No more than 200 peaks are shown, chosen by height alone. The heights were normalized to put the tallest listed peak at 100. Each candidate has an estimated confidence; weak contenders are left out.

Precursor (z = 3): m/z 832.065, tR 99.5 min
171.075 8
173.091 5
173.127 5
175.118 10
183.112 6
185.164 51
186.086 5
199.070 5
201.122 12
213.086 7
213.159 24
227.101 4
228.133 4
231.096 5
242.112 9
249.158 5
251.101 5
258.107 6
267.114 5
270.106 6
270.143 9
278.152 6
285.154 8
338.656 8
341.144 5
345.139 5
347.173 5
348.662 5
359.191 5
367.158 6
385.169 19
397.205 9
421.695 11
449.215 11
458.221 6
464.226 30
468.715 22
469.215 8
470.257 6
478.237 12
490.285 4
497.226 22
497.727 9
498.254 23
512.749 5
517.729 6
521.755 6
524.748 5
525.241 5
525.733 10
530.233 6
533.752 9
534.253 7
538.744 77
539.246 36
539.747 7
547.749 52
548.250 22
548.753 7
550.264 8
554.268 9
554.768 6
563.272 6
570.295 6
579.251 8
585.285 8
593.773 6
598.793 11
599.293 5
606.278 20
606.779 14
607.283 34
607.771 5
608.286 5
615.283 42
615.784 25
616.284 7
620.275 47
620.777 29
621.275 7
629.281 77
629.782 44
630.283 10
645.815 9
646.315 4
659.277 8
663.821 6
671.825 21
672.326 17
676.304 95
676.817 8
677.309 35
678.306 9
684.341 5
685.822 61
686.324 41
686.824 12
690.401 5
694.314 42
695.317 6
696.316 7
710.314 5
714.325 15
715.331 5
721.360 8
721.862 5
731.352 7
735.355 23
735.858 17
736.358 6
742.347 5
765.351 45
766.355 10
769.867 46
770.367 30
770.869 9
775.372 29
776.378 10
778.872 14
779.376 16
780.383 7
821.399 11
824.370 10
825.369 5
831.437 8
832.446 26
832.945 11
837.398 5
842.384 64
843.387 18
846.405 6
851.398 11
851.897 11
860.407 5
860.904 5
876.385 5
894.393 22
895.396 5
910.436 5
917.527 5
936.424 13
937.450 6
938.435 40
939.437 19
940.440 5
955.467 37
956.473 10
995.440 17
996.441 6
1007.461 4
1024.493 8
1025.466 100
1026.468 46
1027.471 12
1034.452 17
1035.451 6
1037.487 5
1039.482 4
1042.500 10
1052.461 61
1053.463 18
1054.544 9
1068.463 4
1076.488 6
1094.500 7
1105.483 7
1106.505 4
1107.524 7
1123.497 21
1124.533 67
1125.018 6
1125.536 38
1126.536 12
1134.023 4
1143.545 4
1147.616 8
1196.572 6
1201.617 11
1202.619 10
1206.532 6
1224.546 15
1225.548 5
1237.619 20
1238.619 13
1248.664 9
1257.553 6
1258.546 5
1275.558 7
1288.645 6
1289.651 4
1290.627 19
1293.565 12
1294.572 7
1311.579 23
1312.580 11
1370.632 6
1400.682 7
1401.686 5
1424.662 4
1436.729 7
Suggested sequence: ANIRDNHDGTYLVSYVPDMTGR, 0.99
Mods: none | Formula: C106H164N32O36S | Theoretical neutral mass: 2493.1707 Da | Bond coverage: 16 of 21 | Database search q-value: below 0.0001 | Precursor neutral mass: 2493.173 Da
Peak labels: 175.118 = y(1) | 185.164 = int LV-CO | 186.086 = b(2) | 213.086 = int PD | 213.159 = int LV | 251.101 = int SY | 338.656 = y(6)(2+) | 464.226 = y(4) | 468.715 = b(8)(2+) | 469.215 = b(8)(2+) M+1 | 497.226 = b(9)(2+) | 497.727 = b(9)(2+) M+1 | 538.744 = b(10)-H2O(2+) | 539.246 = b(10)-H2O(2+) M+1 | 539.747 = b(10)-H2O(2+) M+2 | 547.749 = b(10)(2+) | 548.250 = b(10)(2+) M+1 | 548.753 = b(10)(2+) M+2 | 570.295 = b(5) | 579.251 = y(5) | 620.275 = b(11)-H2O(2+) | 620.777 = b(11)-H2O(2+) M+1 | 621.275 = b(11)-H2O(2+) M+2 | 629.281 = b(11)(2+) | 629.782 = b(11)(2+) M+1 | 630.283 = b(11)(2+) M+2 | 659.277 = y(6)-NH3 | 676.304 = y(6) | 676.817 = b(12)-H2O(2+) | 677.309 = y(6) M+1 | 678.306 = y(6) M+2 | 684.341 = b(6) | 685.822 = b(12)(2+) | 686.324 = b(12)(2+) M+1 | 686.824 = b(12)(2+) M+2 | 735.355 = b(13)(2+) | 735.858 = b(13)(2+) M+1 | 736.358 = b(13)(2+) M+2 | 769.867 = b(14)-H2O(2+) | 770.367 = y(20)(3+) | 775.372 = y(7) | 776.378 = y(7) M+1 | 778.872 = b(14)(2+) | 779.376 = b(14)(2+) M+1 | 821.399 = b(7) | 837.398 = y(15)(2+) | 851.398 = b(15)-H2O(2+) | 851.897 = b(15)-H2O(2+) M+1 | 860.407 = b(15)(2+) | 860.904 = b(15)(2+) M+1 | 936.424 = b(8) | 938.435 = y(8) | 939.437 = y(8) M+1 | 940.440 = y(8) M+2 | 1007.461 = y(9)-H2O | 1025.466 = y(9) | 1026.468 = y(9) M+1 | 1027.471 = y(9) M+2 | 1076.488 = b(10)-H2O | 1094.500 = b(10) | 1123.497 = b(20)-NH3(2+) | 1124.533 = y(10) | 1125.536 = y(10) M+1 | 1126.536 = y(10) M+2 | 1237.619 = y(11) | 1238.619 = y(11) M+1 | 1257.553 = b(11) | 1258.546 = b(11) M+1 | 1370.632 = b(12) | 1400.682 = y(12) | 1401.686 = y(12) M+1
Probably mixed in: INGMTTENLSLLETK, 2+, precursor 832.44. Ions: 228.133 = b(2) | 285.154 = b(3) | 490.285 = y(4) | 690.401 = y(6) | 917.527 = y(8) | 1147.616 = y(10) | 1248.664 = y(11) | 1436.729 = y(13)

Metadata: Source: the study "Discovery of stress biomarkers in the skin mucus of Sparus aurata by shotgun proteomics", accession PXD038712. Sample from Sparus aurata. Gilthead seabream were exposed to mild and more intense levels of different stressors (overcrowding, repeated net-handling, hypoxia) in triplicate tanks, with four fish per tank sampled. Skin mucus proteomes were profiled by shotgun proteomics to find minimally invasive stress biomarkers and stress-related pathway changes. Proteins were digested with trypsin. Source instrument: Q Exactive.